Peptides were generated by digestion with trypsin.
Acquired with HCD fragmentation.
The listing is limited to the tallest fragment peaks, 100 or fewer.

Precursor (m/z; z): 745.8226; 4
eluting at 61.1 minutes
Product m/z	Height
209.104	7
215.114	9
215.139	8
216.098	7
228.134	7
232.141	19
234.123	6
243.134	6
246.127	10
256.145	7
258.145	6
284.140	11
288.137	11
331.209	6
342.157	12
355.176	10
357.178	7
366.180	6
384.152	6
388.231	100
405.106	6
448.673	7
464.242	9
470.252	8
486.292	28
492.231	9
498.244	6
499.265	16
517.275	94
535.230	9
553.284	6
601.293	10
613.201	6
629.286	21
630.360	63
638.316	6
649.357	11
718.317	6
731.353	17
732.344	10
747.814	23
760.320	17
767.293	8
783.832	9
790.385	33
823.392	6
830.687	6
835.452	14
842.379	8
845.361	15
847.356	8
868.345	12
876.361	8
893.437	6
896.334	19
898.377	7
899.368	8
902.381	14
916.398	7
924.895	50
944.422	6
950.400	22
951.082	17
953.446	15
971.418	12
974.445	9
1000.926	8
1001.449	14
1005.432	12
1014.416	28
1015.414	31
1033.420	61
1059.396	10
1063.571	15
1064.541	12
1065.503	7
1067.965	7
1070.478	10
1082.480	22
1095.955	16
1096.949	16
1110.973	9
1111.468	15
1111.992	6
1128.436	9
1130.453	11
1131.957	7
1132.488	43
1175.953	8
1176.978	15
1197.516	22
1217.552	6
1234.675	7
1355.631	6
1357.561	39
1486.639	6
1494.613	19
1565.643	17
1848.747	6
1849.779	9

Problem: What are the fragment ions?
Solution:
mz,ion
232.141,y2
331.209,y3
388.231,y4
517.275,y5
630.360,y6
790.385,y7
953.446,y8
1082.480,y9
1197.516,y10
1357.561,y11
1494.613,y12
747.814,y12²⁺
1565.643,y13
876.361,y14²⁺
1848.747,y15
924.895,y15²⁺
974.445,y16²⁺
1110.973,y19²⁺
898.377,y23³⁺
950.400,y25³⁺
288.137,b3
492.231,b5
629.286,b6
760.320,b7
847.356,b8
1033.420,b10
1132.488,b11
1486.639,b14
1014.416,b18²⁺
1095.955,b19²⁺
1175.953,b20²⁺
215.114,y2-NH3
499.265,y5-H2O
916.398,y15-NH3²⁺
1015.414,b10-H2O
601.293,a6
1005.432,a10
209.104,int AH
215.139,int LE-CO
243.134,int LE
256.145,int PW-CO
284.140,int PW
342.157,int FGH
355.176,int PWA
405.106,int C[Carbamidomethyl]DE
767.293,int PWAHC[Carbamidomethyl]D
1111.468,y19²⁺ 13C

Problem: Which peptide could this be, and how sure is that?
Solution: MGVFGHMSGEVPWAHC[Carbamidomethyl]DEYC[Carbamidomethyl]LEGVGR (very high)

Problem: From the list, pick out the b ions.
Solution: b3, b5, b6, b7, b8, b10, b11, b14, b18, b19 and b20.

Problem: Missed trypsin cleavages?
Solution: There are none.

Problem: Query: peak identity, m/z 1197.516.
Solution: m/z 1197.516 represents y10, namely the last 10 residues (DEYCLEGVGR), charge 1+.